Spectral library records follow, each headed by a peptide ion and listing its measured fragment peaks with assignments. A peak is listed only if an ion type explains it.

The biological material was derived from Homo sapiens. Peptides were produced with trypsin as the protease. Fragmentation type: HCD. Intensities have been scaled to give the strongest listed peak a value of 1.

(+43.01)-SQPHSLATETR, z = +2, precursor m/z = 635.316
[101.071,0.26] = Q immonium / [102.055,0.03] = E immonium / [110.072,0.17] = H immonium / [112.087,0.04] = R-17 immonium
[158.092,0.06] = y1-17 / [175.119,0.23] = y1 / [201.123,0.06] = int. SL / [207.124,0.20] = int. PH-28
[225.098,0.02] = int. HS / [235.119,0.60] = int. PH / [241.093,0.29] = b2-18 / [259.103,0.06] = b2
[259.140,0.05] = y2-17 / [276.167,0.56] = y2 / [322.151,0.06] = int. PHS / [405.207,0.05] = y3
[448.732,0.09] = y8-18^2 / [450.209,0.06] = int. QPHS / [457.738,0.37] = y8^2 / [465.222,0.05] = a4
[493.214,0.09] = b4 / [497.259,0.39] = y9-18^2 / [561.289,0.11] = y10-18^2 / [561.783,0.17] = y10-17^2
[577.294,0.32] = y5 / [580.245,0.06] = b5 / [626.309,0.07] = precursor-18^2 / [626.798,0.20] = precursor-17^2
[690.377,0.34] = y6 / [759.399,0.10] = y7-18 / [777.409,0.97] = y7 / [914.468,0.36] = y8
[976.446,0.04] = b9-18 / [1011.521,1.00] = y9
Estimated probability: 99%

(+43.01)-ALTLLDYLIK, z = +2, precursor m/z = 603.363
[115.050,0.29] = b1 / [129.102,0.25] = y1-18 / [130.086,0.17] = y1-17 / [136.076,0.17] = Y immonium
[147.113,0.36] = y1 / [187.144,0.37] = int. LT-28 / [197.129,0.13] = int. LT-18 / [199.180,0.08] = int. LL-28
[200.139,0.14] = a2 / [201.123,0.04] = int. LD-28 / [215.139,0.20] = int. LT / [227.177,0.07] = int. LL
[228.134,0.65] = b2 / [229.118,0.04] = int. LD / [242.187,0.04] = y2-18 / [249.160,0.03] = int. YL-28
[251.102,0.02] = int. DY-28 / [260.197,0.32] = y2 / [277.154,0.10] = int. YL / [279.097,0.09] = int. DY
[301.186,0.05] = a3 / [310.213,0.05] = int. LTL-18 / [311.171,0.98] = b3-18 / [328.223,0.02] = int. LTL
[329.181,0.31] = b3 / [342.203,0.09] = int. LLD / [373.281,0.15] = y3 / [392.181,0.42] = int. LDY
[424.256,0.32] = b4-18 / [442.265,0.10] = b4 / [443.248,0.07] = int. TLLD / [480.791,0.02] = y8-18^2
[505.265,0.30] = int. LLDY / [536.344,0.31] = y4 / [537.339,0.14] = b5-18 / [555.351,0.06] = b5
[594.356,0.01] = precursor-18^2 / [651.371,0.38] = y5 / [670.373,0.02] = b6 / [764.454,1.00] = y6
[877.542,0.55] = y7 / [978.586,0.61] = y8 / [1091.664,0.07] = y9
Estimated probability: 85%
Competing matches: (+43.01)-ALTLLDYLLK 15%

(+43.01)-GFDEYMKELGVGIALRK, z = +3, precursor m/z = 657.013
[101.035,0.07] = b1 / [102.055,0.05] = E immonium / [120.081,1.00] = F immonium / [129.102,0.29] = y1-18
[136.075,0.06] = Y immonium / [143.118,0.13] = int. LG-28 / [147.113,0.03] = y1 / [157.097,0.02] = int. GV
[171.112,0.06] = int. LG / [214.119,0.03] = int. GVG / [240.135,0.02] = int. KE-18 / [245.076,0.20] = int. DE
[248.103,0.16] = b2 / [258.146,0.02] = int. KE / [260.143,0.05] = int. MK / [263.103,0.16] = int. FD
[265.117,0.02] = int. EY-28 / [293.115,0.02] = int. EY / [300.713,0.05] = y5^2 / [303.213,0.05] = y2
[329.224,0.23] = y6^2 / [363.130,0.16] = b3 / [378.756,0.09] = y7^2 / [389.186,0.02] = int. MKE
[392.144,0.06] = int. FDE / [399.223,0.02] = int. ELGV / [407.268,0.10] = y8^2 / [408.140,0.07] = int. DEY
[416.298,0.14] = y3 / [428.252,0.06] = int. KELG / [463.811,0.04] = y9^2 / [487.335,0.61] = y4
[492.172,0.21] = b4 / [528.328,0.03] = y10^2 / [539.182,0.02] = int. DEYM / [552.247,0.05] = int. EYMK
[583.378,0.02] = y11-18^2 / [592.375,0.13] = y11^2 / [600.419,0.21] = y5 / [607.267,0.02] = b10^2
[623.670,0.02] = y16^3 / [651.005,0.02] = precursor-18^3 / [651.334,0.14] = precursor-17^3 / [655.235,0.20] = b5
[730.422,0.02] = y13-18^2 / [730.926,0.02] = y13-18^2 M+1 / [739.430,0.21] = y13^2 / [739.930,0.24] = y13^2 M+1
[756.510,0.13] = y7 / [786.276,0.08] = b6 / [794.948,0.06] = y14-18^2 / [795.443,0.07] = y14-17^2
[803.951,0.18] = y14^2 / [813.529,0.52] = y8 / [852.961,0.06] = y15-17^2 / [861.466,0.32] = y15^2
[861.965,0.38] = y15^2 M+1 / [926.613,0.10] = y9 / [934.999,0.06] = y16^2 / [1043.415,0.30] = b8
[1055.660,0.14] = y10 / [1156.488,0.05] = b9 / [1183.760,0.06] = y11 / [1196.489,0.03] = b10-17
[1213.516,0.15] = b10
Estimated probability: 99%